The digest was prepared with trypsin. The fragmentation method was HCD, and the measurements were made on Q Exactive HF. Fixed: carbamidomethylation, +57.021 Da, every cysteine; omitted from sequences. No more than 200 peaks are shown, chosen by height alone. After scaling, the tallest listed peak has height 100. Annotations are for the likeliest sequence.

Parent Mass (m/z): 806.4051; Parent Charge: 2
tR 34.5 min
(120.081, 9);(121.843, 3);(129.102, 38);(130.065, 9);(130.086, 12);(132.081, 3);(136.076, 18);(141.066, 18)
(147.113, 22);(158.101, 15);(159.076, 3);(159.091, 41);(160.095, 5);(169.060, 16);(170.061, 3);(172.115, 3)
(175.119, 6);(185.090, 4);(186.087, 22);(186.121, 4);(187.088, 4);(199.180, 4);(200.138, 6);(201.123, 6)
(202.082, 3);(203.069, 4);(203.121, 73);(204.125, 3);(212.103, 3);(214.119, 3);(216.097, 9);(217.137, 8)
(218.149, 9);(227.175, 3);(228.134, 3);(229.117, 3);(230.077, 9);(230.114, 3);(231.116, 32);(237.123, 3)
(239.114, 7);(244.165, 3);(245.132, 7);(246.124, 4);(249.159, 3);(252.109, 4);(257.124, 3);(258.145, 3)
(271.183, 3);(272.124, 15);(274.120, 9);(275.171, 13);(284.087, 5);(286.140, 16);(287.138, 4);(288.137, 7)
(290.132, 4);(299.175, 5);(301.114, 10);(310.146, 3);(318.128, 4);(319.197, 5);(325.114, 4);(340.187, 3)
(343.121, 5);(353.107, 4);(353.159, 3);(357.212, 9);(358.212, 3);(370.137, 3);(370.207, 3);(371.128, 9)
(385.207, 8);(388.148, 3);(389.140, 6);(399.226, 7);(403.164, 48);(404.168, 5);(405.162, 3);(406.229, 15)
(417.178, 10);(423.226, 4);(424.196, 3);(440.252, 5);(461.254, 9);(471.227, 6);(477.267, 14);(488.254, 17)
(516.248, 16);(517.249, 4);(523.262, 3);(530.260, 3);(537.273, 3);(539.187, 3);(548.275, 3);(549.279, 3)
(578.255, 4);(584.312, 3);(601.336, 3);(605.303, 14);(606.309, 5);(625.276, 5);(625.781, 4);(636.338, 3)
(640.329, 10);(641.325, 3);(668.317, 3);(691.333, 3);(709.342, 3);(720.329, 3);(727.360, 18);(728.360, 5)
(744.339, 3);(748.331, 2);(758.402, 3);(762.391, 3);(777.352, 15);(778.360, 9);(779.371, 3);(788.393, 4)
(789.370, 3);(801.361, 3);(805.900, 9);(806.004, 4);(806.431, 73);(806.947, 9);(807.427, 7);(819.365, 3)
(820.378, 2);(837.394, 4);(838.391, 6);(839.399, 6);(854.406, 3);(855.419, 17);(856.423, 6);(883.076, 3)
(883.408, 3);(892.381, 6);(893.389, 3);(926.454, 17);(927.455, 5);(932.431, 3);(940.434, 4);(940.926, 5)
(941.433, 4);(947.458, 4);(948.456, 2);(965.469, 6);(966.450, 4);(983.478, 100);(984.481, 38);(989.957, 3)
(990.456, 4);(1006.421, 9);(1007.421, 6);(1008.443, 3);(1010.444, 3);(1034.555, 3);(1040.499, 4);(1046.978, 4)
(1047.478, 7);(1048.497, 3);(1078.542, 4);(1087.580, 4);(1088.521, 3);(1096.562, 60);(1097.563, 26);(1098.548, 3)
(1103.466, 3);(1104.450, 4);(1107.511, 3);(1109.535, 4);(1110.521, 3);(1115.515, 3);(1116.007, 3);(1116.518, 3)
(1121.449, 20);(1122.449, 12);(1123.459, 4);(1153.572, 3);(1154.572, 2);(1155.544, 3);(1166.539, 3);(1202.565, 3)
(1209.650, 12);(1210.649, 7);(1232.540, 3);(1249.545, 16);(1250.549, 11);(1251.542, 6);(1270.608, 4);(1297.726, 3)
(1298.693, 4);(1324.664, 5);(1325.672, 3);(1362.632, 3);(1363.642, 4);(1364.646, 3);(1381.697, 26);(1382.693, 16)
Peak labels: 129.102: y1-18, 130.086: y1-17, 136.076: imm Y, 141.066: int AS-18, 147.113: y1, 159.076: int AS, 199.180: int II-28, 200.138: y2-18, 201.123: y2-17, 203.121: a2, 204.125: a2 M+1, 216.097: int QS, 218.149: y2, 227.175: int II, 229.117: int DI, 231.116: b2, 257.124: int GAQ, 272.124: int VGD, 286.140: int GDI, 288.137: b3, 319.197: y3, 370.207: int IGAQ, 385.207: int VGDI, 399.226: int GDII, 403.164: b4, 404.168: b4 M+1, 406.229: y4, 477.267: y5, 488.254: a5, 516.248: b5, 517.249: b5 M+1, 640.329: y6, 727.360: y7, 728.360: y7 M+1, 838.391: y8-17, 839.399: y8-17 M+1, 855.419: y8, 856.423: y8 M+1, 926.454: y9, 927.455: y9 M+1, 965.469: y10-18, 966.450: y10-17, 983.478: y10, 984.481: y10 M+1, 1078.542: y11-18, 1096.562: y11, 1097.563: y11 M+1, 1209.650: y12, 1210.649: y12 M+1, 1324.664: y13, 1325.672: y13 M+1, 1381.697: y14, 1382.693: y14 M+1
Sequence: MVGDIIGAQSYASTAK
Probability: 99%
Other possibilities: -
Monoisotopic mass: 1610.7974 Da
Precursor error: -1.1 ppm
Explained intensity: 50%
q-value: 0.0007
Stretches of unproven order: M1-V2
Likely interfering peptide: ANDSWMLATHNVSTNTNIKDNDGDGSWGAK, 4+, precursor 805.62. Ions: 186.087: b2, 275.171: y3, 301.114: b3, 388.148: b4, 605.303: y6, 720.329: y7, 777.352: y8, 892.381: y9, 1006.421: y10, 1121.449: y11, 1249.545: y12, 1362.632: y13